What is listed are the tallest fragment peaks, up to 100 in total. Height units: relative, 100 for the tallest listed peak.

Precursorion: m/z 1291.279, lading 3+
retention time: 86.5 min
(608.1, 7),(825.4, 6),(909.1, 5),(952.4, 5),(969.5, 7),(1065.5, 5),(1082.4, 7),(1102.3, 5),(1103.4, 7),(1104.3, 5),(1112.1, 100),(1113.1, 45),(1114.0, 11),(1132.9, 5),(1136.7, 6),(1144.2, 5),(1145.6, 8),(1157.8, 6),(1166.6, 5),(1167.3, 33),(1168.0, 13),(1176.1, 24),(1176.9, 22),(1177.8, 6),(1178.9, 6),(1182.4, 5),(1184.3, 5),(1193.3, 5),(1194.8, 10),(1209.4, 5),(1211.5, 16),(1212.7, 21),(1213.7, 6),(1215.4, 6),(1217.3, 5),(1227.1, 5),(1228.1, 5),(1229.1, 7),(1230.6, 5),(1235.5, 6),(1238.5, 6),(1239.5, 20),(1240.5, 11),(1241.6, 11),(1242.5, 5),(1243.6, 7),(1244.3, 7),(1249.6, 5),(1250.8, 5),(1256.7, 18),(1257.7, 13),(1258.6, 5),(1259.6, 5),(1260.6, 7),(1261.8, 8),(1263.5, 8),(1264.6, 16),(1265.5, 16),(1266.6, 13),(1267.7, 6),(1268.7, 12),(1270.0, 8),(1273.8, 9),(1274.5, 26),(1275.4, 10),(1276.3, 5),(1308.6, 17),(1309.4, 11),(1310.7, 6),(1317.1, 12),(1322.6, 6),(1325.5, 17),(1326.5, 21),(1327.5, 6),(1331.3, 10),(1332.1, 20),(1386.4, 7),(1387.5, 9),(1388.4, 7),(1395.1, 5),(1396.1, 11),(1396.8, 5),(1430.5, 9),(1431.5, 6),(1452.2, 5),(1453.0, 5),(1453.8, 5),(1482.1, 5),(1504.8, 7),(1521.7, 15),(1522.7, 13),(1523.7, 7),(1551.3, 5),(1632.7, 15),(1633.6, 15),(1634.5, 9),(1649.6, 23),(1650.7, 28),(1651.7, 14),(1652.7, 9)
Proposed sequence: QLETVRELLENPVQPINDM[Oxidation]SYFGC[Carbamidomethyl]LDSVMENSK - 90%
PTMs: oxidation on M19 and carbamidomethylation on C24
Molecular formula: C165H263N43O58S3
Calculated monoisotopic mass: 3870.8114 Da
Share of listed intensity explained: 37%
Bond coverage: 12 of 32
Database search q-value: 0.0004
Interpreted peaks: y5 at 608.1; y8 +DSV at 909.1; y10 +C[Carbamidomethyl]L at 1182.4; y11 +G at 1239.5; y19²⁺ at 1112.1; y20²⁺ +Q at 1176.1; y22²⁺ +PV at 1274.5; y23²⁺ +N at 1331.3; y25²⁺ +LE at 1452.2; y30³⁺ at 1168.0; b8 at 969.5; b9 +L at 1082.4; b10 +E at 1211.5; b11 +N at 1325.5; b13 +PV at 1521.7; b14 +Q at 1649.6; b21²⁺ at 1243.6; b22²⁺ +F at 1317.1; b25²⁺ +GC[Carbamidomethyl]L at 1482.1; b8-NH3 at 952.4; b9-NH3 at 1065.5; y20-H2O²⁺ or y20-NH3²⁺ at 1167.3; b28²⁺ or b14-NH3 at 1632.7; y11 13C at 1240.5; b13 13C at 1522.7

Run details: Protease: trypsin. The data were collected using CID fragmentation. Low-resolution MS/MS; allow 0.5 m/z on fragment masses.